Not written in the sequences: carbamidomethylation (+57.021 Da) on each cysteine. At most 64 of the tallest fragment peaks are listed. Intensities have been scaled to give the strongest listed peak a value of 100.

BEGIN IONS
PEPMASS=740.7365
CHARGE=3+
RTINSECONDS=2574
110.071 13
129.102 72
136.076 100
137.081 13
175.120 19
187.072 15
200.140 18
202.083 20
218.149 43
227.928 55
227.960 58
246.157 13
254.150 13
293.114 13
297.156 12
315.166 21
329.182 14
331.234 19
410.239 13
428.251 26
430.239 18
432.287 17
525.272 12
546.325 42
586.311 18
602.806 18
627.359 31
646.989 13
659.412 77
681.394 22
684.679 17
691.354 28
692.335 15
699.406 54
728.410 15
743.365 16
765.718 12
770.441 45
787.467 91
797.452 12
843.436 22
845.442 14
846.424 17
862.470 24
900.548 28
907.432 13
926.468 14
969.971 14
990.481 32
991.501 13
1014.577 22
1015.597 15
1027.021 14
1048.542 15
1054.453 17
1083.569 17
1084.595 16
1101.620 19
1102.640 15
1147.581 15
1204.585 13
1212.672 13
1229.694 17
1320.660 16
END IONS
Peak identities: y1-H2O (129.102) | imm. Y (136.076) | imm. Y M+1 (137.081) | b2 (187.072) | y2-H2O (200.140) | internal SN (202.083) | y2 (218.149) | internal YE (293.114) | b3-H2O (297.156) | b3 (315.166) | internal LNT (329.182) | y3 (331.234) | b4-H2O (410.239) | b4 (428.251) | y4 (432.287) | y5 (546.325) | b6 (586.311) | y6 (659.412) | b7-H2O (681.394) | b7 (699.406) | y7-NH3 (770.441) | y7 (787.467) | b8-NH3 (845.442) | b8 (862.470) | y8 (900.548) | b9 (991.501) | y9 (1014.577) | b10 (1048.542) | y10-NH3 (1084.595) | y10 (1101.620) | y12-NH3 (1212.672) | y12 (1229.694) | b13 (1320.660)
Call: DAKIGTIYEGASNIQLNTIAK (confidence 99%)
Modifications: none
Elemental formula: C97H162N26O33
Monoisotopic mass: 2219.1798 Da
Explained intensity: 62%
Cleavages seen: 17 of 20
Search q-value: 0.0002

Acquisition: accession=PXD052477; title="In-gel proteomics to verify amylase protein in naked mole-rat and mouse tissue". Species in the dataset: Mus musculus and Heterocephalus glaber. Sample conditions: extract: in-gel tryptic digest. Protein cleavage by trypsin. Instrument: Orbitrap Exploris 480 (fragmentation by HCD).